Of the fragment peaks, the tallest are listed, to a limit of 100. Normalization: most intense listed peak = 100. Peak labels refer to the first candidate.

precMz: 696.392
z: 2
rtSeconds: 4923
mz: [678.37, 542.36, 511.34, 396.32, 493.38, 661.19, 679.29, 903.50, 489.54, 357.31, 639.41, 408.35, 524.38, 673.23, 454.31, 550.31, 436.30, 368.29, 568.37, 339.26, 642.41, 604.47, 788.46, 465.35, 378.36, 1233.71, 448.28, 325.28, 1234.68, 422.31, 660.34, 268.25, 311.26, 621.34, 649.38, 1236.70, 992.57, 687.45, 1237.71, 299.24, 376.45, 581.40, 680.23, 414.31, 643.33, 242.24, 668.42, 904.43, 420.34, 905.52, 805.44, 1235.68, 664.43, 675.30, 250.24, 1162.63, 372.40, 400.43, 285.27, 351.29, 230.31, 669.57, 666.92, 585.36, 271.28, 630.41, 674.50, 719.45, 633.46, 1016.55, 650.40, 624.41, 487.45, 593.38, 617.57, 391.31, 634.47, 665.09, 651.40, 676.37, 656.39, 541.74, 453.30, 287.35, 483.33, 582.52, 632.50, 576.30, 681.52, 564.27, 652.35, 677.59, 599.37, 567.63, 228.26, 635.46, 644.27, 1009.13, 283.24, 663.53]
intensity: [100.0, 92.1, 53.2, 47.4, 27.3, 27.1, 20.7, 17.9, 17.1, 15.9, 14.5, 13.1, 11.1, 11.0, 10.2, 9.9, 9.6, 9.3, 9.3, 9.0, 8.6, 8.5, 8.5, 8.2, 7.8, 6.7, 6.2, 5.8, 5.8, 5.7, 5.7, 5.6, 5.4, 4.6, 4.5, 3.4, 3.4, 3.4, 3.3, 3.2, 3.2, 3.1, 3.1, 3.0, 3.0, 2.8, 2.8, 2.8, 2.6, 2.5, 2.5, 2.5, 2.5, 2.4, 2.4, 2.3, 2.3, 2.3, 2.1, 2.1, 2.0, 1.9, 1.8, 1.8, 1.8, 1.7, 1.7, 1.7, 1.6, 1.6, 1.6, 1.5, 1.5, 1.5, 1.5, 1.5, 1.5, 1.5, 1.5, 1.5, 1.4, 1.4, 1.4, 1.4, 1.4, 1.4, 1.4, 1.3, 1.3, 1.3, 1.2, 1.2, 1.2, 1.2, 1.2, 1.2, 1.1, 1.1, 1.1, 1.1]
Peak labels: 903.50 -> b7; 489.54 -> y2; 604.47 -> y3; 788.46 -> b6; 992.57 -> y7; 687.45 -> prec-H2O^2+; 376.45 -> y1; 904.43 -> b7 iso1; 372.40 -> a2; 400.43 -> b2
Sequence: (+229.16)-GLSGEDDLK(+229.16)
Reliability: 90%
Modifications: a TMT 6/10/11-plex tag on the N-terminus and a TMT 6/10/11-plex tag on K9 | Chemical formula: C54[13C]8H104N12[15N]2O21 | Theoretical neutral mass: 1390.7710 Da | Matched intensity: 9% | Cleavages seen: 4 of 8 | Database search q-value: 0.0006 | Measured neutral mass: 1390.769 Da

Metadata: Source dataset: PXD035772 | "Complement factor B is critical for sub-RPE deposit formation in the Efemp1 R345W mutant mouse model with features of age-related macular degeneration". Biological source: Mus musculus. The digestion used trypsin. For these measurements the instrument was Orbitrap Fusion Lumos and fragmentation was done by CID. Fragment masses are of low resolution, good to about 0.5 m/z.